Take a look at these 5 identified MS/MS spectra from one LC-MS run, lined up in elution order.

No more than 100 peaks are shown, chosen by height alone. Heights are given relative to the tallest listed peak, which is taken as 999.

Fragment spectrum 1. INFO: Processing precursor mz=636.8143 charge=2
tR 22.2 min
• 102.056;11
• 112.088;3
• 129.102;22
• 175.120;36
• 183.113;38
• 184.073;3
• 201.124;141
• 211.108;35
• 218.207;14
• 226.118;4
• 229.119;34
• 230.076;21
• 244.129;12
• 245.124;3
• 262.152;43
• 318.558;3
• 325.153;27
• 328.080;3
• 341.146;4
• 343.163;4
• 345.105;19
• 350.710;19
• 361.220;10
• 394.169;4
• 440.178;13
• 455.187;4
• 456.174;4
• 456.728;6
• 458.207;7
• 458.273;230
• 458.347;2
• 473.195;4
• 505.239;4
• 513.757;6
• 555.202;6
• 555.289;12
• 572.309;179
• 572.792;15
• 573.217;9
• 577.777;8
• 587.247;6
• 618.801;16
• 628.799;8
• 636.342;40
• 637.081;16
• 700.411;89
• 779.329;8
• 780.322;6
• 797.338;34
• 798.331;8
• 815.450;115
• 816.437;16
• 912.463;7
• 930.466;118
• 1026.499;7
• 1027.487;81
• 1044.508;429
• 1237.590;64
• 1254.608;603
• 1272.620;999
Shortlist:
1. EVNDDKNPVSR - 99%
Elemental formula: C51H85N17O21 | Theoretical neutral mass: 1271.6106 Da | Precursor mass error: +2.7 ppm | Intensity explained: 67% | Backbone bonds with an ion: 7 of 10
Marked peaks:
102.056  a1
112.088  imm. R-NH3
175.120  y1
201.124  a2
211.108  b2-H2O
229.119  b2
230.076  int(ND)
244.129  int(DK)
245.124  y2-NH3
262.152  y2
325.153  b3-H2O
343.163  b3
345.105  int(NDD)
350.710  y6++
361.220  y3
440.178  b4-H2O
456.728  y8-H2O++
458.273  y4
513.757  y9-H2O++
555.202  b5-H2O
555.289  y5-NH3
573.217  b5
700.411  y6
797.338  b7-H2O
798.331  b7-NH3
912.463  y8-H2O
930.466  y8
1026.499  y9-H2O
1027.487  y9-NH3
1044.508  y9
1272.620  p

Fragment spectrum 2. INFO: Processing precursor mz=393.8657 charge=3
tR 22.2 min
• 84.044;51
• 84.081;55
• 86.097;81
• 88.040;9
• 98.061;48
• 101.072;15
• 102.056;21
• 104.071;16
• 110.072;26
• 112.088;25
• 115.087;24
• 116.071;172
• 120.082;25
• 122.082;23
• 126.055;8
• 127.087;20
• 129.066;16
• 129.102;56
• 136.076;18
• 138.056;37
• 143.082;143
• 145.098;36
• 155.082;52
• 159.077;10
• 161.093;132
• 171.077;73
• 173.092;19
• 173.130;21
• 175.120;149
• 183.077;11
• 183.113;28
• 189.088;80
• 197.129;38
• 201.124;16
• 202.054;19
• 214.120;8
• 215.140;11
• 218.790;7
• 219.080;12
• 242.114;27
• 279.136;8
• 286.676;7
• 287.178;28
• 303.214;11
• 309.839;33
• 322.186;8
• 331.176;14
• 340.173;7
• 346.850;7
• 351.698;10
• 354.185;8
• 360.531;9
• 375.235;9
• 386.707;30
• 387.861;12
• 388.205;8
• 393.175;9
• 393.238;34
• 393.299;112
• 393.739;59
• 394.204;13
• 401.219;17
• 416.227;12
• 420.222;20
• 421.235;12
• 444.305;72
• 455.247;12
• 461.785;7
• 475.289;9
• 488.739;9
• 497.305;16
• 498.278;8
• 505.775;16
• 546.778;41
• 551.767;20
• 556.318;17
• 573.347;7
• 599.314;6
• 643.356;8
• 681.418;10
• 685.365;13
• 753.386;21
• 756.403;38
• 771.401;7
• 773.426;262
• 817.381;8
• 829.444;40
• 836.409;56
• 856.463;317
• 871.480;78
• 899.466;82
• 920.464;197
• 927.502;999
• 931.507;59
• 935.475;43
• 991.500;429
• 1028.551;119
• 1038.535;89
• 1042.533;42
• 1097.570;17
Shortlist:
1. STAM[+15.9949]AEEIRR - 99%
Elemental formula: C46H82N16O18S | Theoretical neutral mass: 1178.5714 Da | Precursor mass error: +3.3 ppm | Intensity explained: 60% | Backbone bonds with an ion: 8 of 9
Marked peaks:
84.044  imm. E-H2O
86.097  imm. L/I
102.056  imm. E
112.088  imm. R-NH3
161.093  a2
171.077  b2-H2O
175.120  y1
189.088  b2
242.114  b3-H2O
287.178  y4++
351.698  y5++
387.861  p-H2O+++
444.305  y3
546.778  y9++
556.318  y4-NH3
573.347  y4
685.365  y5-NH3
756.403  y6-NH3
773.426  y6
856.463  y7-CH4SO
920.464  y7
927.502  y8-CH4SO
991.500  y8
1028.551  y9-CH4SO

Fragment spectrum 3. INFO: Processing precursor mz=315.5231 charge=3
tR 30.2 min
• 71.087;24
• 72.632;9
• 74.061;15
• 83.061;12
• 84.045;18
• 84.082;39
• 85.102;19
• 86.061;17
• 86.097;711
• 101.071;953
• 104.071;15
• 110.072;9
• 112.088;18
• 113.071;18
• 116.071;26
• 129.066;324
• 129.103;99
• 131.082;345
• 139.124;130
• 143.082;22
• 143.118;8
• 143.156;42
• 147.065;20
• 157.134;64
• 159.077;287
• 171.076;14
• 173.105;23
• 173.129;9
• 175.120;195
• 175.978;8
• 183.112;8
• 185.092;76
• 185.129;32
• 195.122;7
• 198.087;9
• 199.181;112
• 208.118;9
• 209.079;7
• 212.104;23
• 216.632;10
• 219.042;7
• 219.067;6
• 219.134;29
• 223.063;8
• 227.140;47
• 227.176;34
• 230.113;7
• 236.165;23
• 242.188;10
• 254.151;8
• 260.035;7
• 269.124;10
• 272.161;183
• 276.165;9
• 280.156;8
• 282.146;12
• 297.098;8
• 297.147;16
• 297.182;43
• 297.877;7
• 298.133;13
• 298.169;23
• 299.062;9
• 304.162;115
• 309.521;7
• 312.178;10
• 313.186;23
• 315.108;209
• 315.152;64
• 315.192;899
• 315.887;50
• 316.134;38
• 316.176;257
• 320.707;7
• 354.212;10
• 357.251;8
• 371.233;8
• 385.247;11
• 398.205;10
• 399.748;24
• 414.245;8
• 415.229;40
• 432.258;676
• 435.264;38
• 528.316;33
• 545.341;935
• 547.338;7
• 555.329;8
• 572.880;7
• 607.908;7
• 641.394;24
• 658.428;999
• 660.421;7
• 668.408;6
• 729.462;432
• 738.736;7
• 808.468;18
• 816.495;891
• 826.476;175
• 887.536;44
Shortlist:
1. GASALIKER - 99%
Elemental formula: C40H73N13O13 | Theoretical neutral mass: 943.5451 Da | Precursor mass error: +2.5 ppm | Intensity explained: 74% | Backbone bonds with an ion: 8 of 8
Marked peaks:
84.045  imm. E-H2O
84.082  imm. K-NH3
86.097  imm. L/I
101.071  a2
112.088  imm. R-NH3
129.066  b2
131.082  int(AS-CO)
157.134  int(AL-CO)
159.077  int(AS)
175.120  y1
185.129  int(AL)
198.087  b3-H2O
199.181  int(LI-CO)
208.118  y3-NH3++
212.104  int(ASA-H2O)
216.632  y3++
227.176  int(LI)
230.113  int(ASA)
242.188  int(IK)
254.151  int(SAL-H2O)
269.124  b4-H2O
272.161  int(SAL)
304.162  y2
309.521  p-H2O+++
385.247  int(SALI)
399.748  y7-H2O++
414.245  y3-H2O
415.229  y3-NH3
432.258  y3
435.264  y8-H2O++
528.316  y4-NH3
545.341  y4
641.394  b7
658.428  y5
729.462  y6
816.495  y7
887.536  y8

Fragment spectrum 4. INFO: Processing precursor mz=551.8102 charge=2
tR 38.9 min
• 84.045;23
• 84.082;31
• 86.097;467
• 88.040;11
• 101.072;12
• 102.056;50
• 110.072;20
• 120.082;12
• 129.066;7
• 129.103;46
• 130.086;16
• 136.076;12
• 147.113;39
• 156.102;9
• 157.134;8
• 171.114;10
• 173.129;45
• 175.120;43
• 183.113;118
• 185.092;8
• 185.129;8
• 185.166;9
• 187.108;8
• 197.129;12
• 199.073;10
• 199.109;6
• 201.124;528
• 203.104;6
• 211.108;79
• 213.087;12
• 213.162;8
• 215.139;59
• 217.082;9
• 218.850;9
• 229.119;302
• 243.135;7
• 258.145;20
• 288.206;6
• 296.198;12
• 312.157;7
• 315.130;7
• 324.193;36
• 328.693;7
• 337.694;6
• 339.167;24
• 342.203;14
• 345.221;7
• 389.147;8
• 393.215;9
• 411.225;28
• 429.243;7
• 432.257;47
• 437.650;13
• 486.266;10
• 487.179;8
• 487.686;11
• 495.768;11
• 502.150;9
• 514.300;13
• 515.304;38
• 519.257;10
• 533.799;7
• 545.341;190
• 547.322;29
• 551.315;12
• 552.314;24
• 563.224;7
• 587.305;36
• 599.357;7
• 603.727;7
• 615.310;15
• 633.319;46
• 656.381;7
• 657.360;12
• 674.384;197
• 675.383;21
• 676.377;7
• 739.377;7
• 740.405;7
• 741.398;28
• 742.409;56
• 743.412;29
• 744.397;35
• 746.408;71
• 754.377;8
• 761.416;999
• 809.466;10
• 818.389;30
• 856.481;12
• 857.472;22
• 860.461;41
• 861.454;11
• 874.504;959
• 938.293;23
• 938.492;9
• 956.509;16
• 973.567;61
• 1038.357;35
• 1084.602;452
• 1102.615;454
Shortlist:
1. EVISELREK - 99%
Elemental formula: C47H83N13O17 | Theoretical neutral mass: 1101.6030 Da | Precursor mass error: +2.6 ppm | Intensity explained: 75% | Backbone bonds with an ion: 7 of 8
Marked peaks:
84.045  imm. E-H2O
84.082  imm. K-NH3
86.097  imm. L/I
102.056  a1
129.103  y1-H2O
130.086  y1-NH3
147.113  y1
185.166  int(VI-CO)
199.073  int(SE-H2O)
201.124  a2
211.108  b2-H2O
213.162  int(VI)
215.139  int(EL-CO)
217.082  int(SE)
229.119  b2
243.135  int(EL)
258.145  y2-H2O
324.193  b3-H2O
328.693  y5-H2O++
337.694  y5++
342.203  b3
411.225  b4-H2O
432.257  y3
486.266  int(SELR)
545.341  y4
657.360  y5-NH3
674.384  y5
675.383  y5 iso1
761.416  y6
857.472  y7-NH3
874.504  y7
938.492  b8-H2O
956.509  b8
973.567  y8
1102.615  p

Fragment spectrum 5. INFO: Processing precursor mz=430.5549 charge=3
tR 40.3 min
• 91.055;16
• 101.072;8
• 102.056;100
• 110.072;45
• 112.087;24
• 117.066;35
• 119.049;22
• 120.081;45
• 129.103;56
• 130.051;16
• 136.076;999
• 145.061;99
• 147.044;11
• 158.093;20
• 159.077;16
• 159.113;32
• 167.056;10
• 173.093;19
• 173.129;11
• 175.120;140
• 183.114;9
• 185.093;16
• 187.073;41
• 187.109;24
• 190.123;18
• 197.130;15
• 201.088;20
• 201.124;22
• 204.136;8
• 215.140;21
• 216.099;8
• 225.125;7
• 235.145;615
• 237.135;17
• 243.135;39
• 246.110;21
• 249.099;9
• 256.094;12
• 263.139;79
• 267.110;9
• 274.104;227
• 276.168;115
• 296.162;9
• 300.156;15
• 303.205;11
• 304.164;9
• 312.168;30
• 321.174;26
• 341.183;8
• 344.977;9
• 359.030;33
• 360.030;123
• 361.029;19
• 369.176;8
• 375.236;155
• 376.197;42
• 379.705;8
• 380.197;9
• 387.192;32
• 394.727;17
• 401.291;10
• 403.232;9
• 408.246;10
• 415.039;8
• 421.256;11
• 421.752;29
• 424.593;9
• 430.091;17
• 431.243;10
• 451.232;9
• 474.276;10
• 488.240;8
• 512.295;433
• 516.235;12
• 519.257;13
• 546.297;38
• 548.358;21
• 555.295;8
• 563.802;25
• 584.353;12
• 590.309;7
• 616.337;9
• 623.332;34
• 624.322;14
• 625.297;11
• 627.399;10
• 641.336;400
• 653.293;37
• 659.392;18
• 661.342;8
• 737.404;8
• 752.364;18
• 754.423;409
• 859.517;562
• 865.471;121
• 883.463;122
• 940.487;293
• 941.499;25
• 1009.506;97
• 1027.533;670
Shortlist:
1. YVSGELEHVTR - 99%
Elemental formula: C56H88N16O19 | Theoretical neutral mass: 1288.6412 Da | Precursor mass error: +1.3 ppm | Intensity explained: 76% | Backbone bonds with an ion: 10 of 10
Marked peaks:
102.056  imm. E
110.072  imm. H
112.087  imm. R-NH3
117.066  int(SG-CO)
136.076  imm. Y
145.061  int(SG)
158.093  y1-NH3
159.077  int(GE-CO)
159.113  int(VS-CO)
173.129  int(VT-CO)
175.120  y1
183.114  int(VT-H2O)
187.073  int(GE)
187.109  int(VS)
201.124  int(VT)
215.140  int(EL-CO)
225.125  int(EL-H2O)
235.145  a2
237.135  int(HV)
243.135  int(EL)
249.099  int(EH-H2O)
256.094  int(SGE-H2O)
263.139  b2
267.110  int(EH)
274.104  int(SGE)
276.168  y2
300.156  int(GEL)
312.168  y5-H2O++
321.174  y5++
375.236  y3
380.197  int(LEH)
512.295  y4
563.802  y10++
623.332  y5-H2O
641.336  y5
737.404  y6-NH3
754.423  y6
883.463  y7
940.487  y8
1009.506  y9-H2O
1027.533  y9

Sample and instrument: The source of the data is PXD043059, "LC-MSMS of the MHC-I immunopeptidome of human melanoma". Organism of origin: Homo sapiens. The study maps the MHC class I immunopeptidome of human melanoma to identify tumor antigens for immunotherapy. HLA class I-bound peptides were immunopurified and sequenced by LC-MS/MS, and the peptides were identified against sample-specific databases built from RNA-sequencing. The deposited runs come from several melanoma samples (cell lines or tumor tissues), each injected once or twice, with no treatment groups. Recorded for this sample: extract: MHC class I immunoprecipitated peptides. The peptides were not produced by a protease digestion step. The instrument was orbitrap.